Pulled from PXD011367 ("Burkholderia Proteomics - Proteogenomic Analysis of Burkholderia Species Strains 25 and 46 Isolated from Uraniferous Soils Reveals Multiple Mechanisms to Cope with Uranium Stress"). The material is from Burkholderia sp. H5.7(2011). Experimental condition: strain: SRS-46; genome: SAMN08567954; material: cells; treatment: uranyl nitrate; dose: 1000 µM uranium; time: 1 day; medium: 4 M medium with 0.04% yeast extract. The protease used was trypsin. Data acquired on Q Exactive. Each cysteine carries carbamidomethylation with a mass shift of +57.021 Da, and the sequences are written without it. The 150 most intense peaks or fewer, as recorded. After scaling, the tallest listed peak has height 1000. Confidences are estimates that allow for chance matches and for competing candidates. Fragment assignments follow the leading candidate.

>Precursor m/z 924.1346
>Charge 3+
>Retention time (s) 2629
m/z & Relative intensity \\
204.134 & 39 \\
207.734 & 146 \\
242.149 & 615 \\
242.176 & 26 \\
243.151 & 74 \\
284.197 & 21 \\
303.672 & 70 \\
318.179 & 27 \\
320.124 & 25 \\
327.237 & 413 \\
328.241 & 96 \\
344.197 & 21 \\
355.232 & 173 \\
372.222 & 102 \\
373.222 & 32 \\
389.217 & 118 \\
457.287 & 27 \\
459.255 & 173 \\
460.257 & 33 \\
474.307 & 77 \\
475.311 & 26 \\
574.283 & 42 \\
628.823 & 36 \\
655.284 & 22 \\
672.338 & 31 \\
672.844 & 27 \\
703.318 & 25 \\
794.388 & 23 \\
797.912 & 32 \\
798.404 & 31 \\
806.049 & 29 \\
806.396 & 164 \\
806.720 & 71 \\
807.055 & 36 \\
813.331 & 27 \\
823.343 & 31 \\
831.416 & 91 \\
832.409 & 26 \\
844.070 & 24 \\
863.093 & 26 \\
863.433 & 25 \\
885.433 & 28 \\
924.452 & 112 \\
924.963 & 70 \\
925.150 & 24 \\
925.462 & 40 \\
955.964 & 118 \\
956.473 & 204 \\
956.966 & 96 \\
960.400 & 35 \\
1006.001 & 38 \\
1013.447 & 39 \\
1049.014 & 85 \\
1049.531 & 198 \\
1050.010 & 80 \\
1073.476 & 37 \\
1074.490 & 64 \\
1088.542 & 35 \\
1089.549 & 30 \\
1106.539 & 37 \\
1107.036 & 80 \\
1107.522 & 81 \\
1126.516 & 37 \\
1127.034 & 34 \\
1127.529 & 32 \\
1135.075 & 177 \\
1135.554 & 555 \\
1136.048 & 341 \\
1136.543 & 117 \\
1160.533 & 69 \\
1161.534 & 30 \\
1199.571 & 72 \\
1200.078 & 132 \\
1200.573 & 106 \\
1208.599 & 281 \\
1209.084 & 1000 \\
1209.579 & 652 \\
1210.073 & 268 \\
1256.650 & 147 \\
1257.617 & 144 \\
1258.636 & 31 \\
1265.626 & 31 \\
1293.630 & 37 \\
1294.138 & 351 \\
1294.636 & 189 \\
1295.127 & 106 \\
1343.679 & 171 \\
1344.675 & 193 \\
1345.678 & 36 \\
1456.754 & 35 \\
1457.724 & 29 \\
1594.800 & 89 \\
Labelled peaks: y2 at 204.134, y4 at 372.222, y5 at 459.255, y6 at 574.283, y7 at 703.318, y8 at 831.416, y11 at 1088.542, y13 at 1256.650, y13++ at 628.823, y14 at 1343.679, y14++ at 672.338, y15 at 1456.754, y19++ at 955.964, y21++ at 1049.014, y22++ at 1106.539, y24++ at 1208.599, y26++ at 1293.630, b3 at 242.149, b4 at 355.232, b16++ at 806.396, b24++ at 1200.078, y23-NH3++ at 1126.516, y24-H2O++ at 1199.571, a4 at 327.237, int. LGI at 284.197, int. GIF at 318.179, int. FGD at 320.124, b3 iso1 at 243.151, a4 iso1 at 328.241, y4 iso1 at 373.222, y5 iso1 at 460.257, y14++ iso1 at 672.844, y19++ iso1 at 956.473, y19++ iso2 at 956.966, y11 iso1 at 1089.549, y22++ iso1 at 1107.036, b24++ iso1 at 1200.573, y14 iso1 at 1344.675, y14 iso2 at 1345.678
Candidate: ALGIFGDSVTTDHISPAGSIKEDSPAGK 99%
Formula: C120H192N32O43
Share of listed intensity explained: 41%
Backbone bonds with an ion: 17 of 27
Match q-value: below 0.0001
Order not fixed by the main ion series: A1-L2, F5-G6, S8-V9, T10-H13, G18-I20, P25-A26, G27-K28